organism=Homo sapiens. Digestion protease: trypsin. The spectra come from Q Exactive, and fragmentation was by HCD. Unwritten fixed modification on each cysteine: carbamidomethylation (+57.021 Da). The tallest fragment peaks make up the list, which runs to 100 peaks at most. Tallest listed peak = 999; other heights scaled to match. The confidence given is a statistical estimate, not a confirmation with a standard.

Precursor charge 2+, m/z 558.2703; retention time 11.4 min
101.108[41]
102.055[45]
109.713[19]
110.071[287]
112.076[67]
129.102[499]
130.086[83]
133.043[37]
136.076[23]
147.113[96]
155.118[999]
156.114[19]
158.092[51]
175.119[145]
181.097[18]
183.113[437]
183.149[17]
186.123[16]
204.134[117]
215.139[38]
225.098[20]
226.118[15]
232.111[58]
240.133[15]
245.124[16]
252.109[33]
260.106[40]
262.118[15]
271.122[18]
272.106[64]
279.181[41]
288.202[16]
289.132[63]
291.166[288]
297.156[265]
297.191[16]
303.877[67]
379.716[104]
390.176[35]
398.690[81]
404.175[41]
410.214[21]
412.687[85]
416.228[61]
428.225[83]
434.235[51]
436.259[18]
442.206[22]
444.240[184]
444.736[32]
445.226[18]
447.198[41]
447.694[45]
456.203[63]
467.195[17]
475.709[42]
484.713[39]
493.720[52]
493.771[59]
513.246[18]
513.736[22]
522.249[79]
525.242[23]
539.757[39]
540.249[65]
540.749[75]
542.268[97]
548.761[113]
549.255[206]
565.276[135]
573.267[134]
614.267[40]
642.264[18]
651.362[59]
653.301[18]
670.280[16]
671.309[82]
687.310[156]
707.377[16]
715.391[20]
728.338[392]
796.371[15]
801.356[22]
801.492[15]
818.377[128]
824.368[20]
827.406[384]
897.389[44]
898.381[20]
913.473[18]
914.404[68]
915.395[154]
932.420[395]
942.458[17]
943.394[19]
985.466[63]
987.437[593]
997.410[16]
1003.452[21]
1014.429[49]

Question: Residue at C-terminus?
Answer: R = arginine.

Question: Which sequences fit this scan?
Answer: KCVYMTASR
Assignment confidence: 99%
Lower-ranked matches: none close

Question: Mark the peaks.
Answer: 101.11 is a1; 133.04 is Imm-C(cam); 136.08 is Imm-Y; 158.09 is y1-NH3; 175.12 is y1; 245.12 is y2-NH3; 271.12 is b2-H2O; 272.11 is b2-NH3; 289.13 is b2; 416.23 is y4-H2O; 434.24 is y4; 467.20 is int(YMTA); 565.28 is y5; 728.34 is y6; 827.41 is y7; 987.44 is y8

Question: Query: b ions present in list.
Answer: b2.

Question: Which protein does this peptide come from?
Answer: C-type mannose receptor 2 (MRC2, Q9UBG0), residues 926 to 934.